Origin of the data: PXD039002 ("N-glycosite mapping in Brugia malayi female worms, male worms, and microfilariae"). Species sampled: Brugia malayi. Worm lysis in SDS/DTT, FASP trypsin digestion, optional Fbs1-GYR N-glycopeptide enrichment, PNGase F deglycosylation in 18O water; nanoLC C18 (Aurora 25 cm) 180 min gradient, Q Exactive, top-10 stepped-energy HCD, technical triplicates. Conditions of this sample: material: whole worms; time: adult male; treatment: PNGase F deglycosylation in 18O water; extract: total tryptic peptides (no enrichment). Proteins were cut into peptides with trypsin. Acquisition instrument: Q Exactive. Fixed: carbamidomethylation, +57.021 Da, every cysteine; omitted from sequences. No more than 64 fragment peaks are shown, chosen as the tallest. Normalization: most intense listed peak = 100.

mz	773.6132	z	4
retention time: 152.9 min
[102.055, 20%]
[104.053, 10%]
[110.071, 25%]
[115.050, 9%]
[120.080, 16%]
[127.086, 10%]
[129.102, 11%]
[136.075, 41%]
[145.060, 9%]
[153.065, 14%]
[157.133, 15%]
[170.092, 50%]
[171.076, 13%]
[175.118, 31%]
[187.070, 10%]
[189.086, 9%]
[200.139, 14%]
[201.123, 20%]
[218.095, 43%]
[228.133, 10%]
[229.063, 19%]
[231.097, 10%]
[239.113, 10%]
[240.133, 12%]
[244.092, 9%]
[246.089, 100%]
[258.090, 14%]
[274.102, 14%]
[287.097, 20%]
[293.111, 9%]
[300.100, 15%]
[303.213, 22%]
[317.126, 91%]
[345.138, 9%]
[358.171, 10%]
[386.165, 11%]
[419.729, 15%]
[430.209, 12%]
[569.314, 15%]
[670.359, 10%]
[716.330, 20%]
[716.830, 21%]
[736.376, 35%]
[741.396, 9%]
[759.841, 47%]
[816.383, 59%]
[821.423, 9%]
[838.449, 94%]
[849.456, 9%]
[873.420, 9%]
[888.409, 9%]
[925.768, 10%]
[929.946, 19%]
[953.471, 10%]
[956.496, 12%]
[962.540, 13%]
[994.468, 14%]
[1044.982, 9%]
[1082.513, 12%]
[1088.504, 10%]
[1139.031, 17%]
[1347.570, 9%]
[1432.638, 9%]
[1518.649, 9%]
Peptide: NMAIGGGDVTSTENILSGEYEDPATHEKR
Confidence in the match: near certain
Modified residues: none | Molecular formula: C128H203N37O50S | Calculated mass: 3090.4200 Da | Explained intensity: 79% | Backbone bonds with an ion: 20 of 28 | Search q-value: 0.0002 | Protein match: Calcium-transporting ATPase (Bma-mca-3, A0A0J9XRD9) | Protein positions: 1047-1075 | Species: Brugia malayi | Stretches of unproven order: N1-M2, G5-V9, G18-Y20, H26-E27
Ion assignments:
[102.055, 20%] [Imm-E]
[104.053, 10%] [Imm-M]
[110.071, 25%] [Imm-H]
[115.050, 9%] [internal-GG]
[120.080, 16%] [?]
[127.086, 10%] [?]
[129.102, 11%] [?]
[136.075, 41%] [Imm-Y]
[145.060, 9%] [internal-SG]
[153.065, 14%] [?]
[157.133, 15%] [?]
[170.092, 50%] [?]
[171.076, 13%] [internal-TS-H2O]
[175.118, 31%] [y1]
[187.070, 10%] [internal-GE]
[189.086, 9%] [internal-TS]
[200.139, 14%] [internal-NI-CO]
[201.123, 20%] [internal-VT]
[218.095, 43%] [a2]
[228.133, 10%] [internal-NI]
[229.063, 19%] [b2-NH3]
[231.097, 10%] [internal-TE]
[239.113, 10%] [internal-TH]
[240.133, 12%] [?]
[244.092, 9%] [internal-EN]
[246.089, 100%] [b2]
[258.090, 14%] [?]
[274.102, 14%] [internal-SGE]
[287.097, 20%] [internal-GGGD]
[293.111, 9%] [internal-EY]
[300.100, 15%] [b3-NH3]
[303.213, 22%] [y2]
[317.126, 91%] [b3]
[345.138, 9%] [internal-TEN]
[358.171, 10%] [?]
[386.165, 11%] [?]
[419.729, 15%] [y7 2+]
[430.209, 12%] [b4]
[569.314, 15%] [y4]
[670.359, 10%] [y5]
[716.330, 20%] [y12 2+]
[716.830, 21%] [y12 2+ iso1]
[736.376, 35%] [?]
[741.396, 9%] [y6]
[759.841, 47%] [y13 2+]
[816.383, 59%] [y14 2+]
[821.423, 9%] [y7-NH3]
[838.449, 94%] [y7]
[849.456, 9%] [?]
[873.420, 9%] [?]
[888.409, 9%] [?]
[925.768, 10%] [y26 3+]
[929.946, 19%] [y16 2+]
[953.471, 10%] [y8]
[956.496, 12%] [?]
[962.540, 13%] [?]
[994.468, 14%] [y17 2+]
[1044.982, 9%] [y18 2+]
[1082.513, 12%] [y9]
[1088.504, 10%] [y19 2+]
[1139.031, 17%] [y20 2+]
[1347.570, 9%] [b14]
[1432.638, 9%] [?]
[1518.649, 9%] [?]